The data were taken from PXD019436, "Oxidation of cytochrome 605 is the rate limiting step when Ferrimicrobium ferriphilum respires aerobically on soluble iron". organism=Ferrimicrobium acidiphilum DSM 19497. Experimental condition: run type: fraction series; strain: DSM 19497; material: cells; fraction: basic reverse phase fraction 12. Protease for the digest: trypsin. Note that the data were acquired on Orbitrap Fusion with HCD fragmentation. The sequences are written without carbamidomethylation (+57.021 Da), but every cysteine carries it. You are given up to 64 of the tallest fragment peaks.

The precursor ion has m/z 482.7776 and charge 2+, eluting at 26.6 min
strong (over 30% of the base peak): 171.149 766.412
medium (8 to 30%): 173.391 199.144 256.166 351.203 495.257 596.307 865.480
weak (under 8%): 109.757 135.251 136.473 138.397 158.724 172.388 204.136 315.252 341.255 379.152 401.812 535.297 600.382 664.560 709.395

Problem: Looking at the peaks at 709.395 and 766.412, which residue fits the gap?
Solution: The residue matching the gap of 57.017 is glycine (G), residue mass 57.021.

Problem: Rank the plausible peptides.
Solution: VVGITGSFGK
Posterior probability: 0.99

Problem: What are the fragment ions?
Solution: 171.15 [a2], 199.14 [b2], 204.14 [y2], 256.17 [b3], 351.20 [y3], 495.26 [y5], 596.31 [y6], 709.40 [y7], 766.41 [y8], 865.48 [y9]

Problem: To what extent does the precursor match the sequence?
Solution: The m/z calculates to 482.7767, so the error is +1.8 ppm.

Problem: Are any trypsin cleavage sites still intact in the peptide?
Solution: It has none.

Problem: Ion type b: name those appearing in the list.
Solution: b2 and b3.